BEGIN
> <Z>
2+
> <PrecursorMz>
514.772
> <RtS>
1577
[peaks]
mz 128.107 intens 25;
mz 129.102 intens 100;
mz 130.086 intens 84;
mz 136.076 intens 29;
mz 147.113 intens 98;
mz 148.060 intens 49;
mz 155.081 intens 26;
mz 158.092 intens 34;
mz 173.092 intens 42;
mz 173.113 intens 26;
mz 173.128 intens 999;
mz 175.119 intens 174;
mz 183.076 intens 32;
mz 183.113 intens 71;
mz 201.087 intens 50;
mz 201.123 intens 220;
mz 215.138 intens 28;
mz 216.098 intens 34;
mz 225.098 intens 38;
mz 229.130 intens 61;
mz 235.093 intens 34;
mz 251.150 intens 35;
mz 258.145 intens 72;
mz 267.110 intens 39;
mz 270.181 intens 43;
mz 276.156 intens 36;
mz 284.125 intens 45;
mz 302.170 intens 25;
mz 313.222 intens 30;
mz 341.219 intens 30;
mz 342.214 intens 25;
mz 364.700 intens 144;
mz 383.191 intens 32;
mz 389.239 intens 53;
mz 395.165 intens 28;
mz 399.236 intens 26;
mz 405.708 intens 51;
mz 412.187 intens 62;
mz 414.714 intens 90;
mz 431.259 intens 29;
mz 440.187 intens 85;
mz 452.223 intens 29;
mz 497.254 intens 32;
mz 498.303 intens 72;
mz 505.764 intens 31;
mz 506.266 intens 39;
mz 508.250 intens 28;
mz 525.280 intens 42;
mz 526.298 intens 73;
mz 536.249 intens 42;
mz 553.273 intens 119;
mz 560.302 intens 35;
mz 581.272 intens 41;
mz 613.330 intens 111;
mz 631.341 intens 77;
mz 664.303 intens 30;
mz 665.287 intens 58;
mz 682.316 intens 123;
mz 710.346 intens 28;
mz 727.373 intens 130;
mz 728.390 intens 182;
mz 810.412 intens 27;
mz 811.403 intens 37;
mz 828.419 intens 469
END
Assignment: SLTNSHLEK [firm, 99%]
Modified residues: none
Formula: C43H73N13O16
Monoisotopic mass: 1027.5298 Da
Share of listed intensity explained: 60%
Bond coverage: 7 of 8
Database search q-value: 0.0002
Protein: Sodium-coupled neutral amino acid symporter 1 (SLC38A1, Q9H2H9)
Stretches of unproven order: S1-L2
Labelled peaks: y1-H2O 129.102, y1-NH3 130.086, y1 147.113, a2 173.128, b2-H2O 183.113, b2 201.123, int LT 215.138, int TN 216.098, int SH 225.098, int HL 251.150, y2-H2O 258.145, y2 276.156, b3 302.170, y3 389.239, y7-H2O++ 405.708, y7++ 414.714, int TNSH 440.187, int NSHL 452.223, precursor-H2O++ 505.764, precursor-H2O++ isotope 506.266, y4 526.298, y5 613.330, y6-NH3 710.346, y6 727.373, y7-H2O 810.412, y7 828.419

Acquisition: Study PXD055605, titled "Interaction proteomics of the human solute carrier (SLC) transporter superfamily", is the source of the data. The sample was taken from Homo sapiens. Recorded for this sample: strain: HEK 293 Jump In T-REx; material: cells; genotype: overexpression of strep-HA-tagged SLC15A3; treatment: doxycycline induction; dose: 1 µg/mL doxycycline; time: 24 h induction; medium: high-glucose DMEM with 10% FBS; extract: StrepTactin affinity purification. Proteolytic enzyme: trypsin. Fragment spectra were generated by HCD and measured on Q Exactive.